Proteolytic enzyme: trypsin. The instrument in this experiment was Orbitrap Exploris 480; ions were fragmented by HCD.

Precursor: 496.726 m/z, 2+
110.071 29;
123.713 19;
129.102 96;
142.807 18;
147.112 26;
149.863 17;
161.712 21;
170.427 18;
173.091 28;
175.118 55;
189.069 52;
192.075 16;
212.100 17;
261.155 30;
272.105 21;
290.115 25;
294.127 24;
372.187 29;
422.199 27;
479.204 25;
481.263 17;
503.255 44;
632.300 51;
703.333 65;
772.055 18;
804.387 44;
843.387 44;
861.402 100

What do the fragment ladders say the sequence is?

The precursor's neutral mass is 991.437 Da, given m/z 496.726 and charge 2+.

y ladder from the C-terminus, baseline water + proton = 19.018:
y1 147.112: +128.094 = K
y2 261.155: +114.043 = N
y4 503.255: +242.100 = possibly N + Q (order not shown)
y5 632.300: +129.045 = E
y6 703.333: +71.033 = A
y7 804.387: +101.054 = T
y8 861.402: +57.015 = G
Last y -> MH+ (whole peptide): 131.04 = M

With a proton (1.007) as the starting point, the b ladder from the N-terminus reads:
b2 189.069: +188.062 = possibly G + M, or S + T (order not shown)
b3 290.115: +101.046 = T

Combined: MGTAE<gap 242.100>NK. These steps give only the mass of each gap.

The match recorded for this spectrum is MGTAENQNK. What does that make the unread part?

Gap 242.100 -> NQ (242.102)
The whole peptide comes to 991.439 Da, against 991.437 measured.

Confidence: very high, 99%
Interpreted peaks: 861.402 y8, 129.102 y1-18, 703.333 y6, 189.069 b2, 632.300 y5, 843.387 y8-18, 804.387 y7, 503.255 y4, 261.155 y2, 372.187 y3-17, 173.091 internal-TA, 422.199 y8-18^2+, 147.112 y1, 290.115 b3, 272.105 b3-18